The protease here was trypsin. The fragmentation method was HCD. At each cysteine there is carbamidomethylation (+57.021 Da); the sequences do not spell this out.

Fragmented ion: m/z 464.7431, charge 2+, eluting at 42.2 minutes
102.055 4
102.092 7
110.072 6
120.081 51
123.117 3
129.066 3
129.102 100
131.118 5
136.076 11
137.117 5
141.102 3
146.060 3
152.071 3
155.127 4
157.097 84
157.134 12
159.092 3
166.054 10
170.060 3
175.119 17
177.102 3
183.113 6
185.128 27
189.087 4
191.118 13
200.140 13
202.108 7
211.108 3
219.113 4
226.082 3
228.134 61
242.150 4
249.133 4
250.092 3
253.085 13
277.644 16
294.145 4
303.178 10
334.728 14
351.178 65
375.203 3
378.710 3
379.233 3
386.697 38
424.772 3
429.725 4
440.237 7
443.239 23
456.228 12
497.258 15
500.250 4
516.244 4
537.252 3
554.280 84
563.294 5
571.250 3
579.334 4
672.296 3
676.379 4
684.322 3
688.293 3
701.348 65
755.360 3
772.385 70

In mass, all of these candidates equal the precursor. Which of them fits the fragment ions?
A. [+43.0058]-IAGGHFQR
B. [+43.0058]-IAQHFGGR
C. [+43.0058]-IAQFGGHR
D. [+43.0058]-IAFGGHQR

The answer is D. Count the b and y ions that match: 8 for A, 7 for B, 7 for C and 14 for D.

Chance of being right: 99%
Peak annotations:
175.119 → y1+
303.178 → y2+
440.237 → y3+
497.258 → y4+
249.133 → y4++
554.280 → y5+
277.644 → y5++
701.348 → y6+
351.178 → y6++
772.385 → y7+
386.697 → y7++
157.097 → b1+
228.134 → b2+
375.203 → b3+
537.252 → y5-NH3+
684.322 → y6-NH3+
755.360 → y7-NH3+
129.102 → a1+
200.140 → a2+
456.228 → precursor-NH3++
191.118 → internal AF-CO
219.113 → internal AF
110.072 → Imm-H
120.081 → Imm-F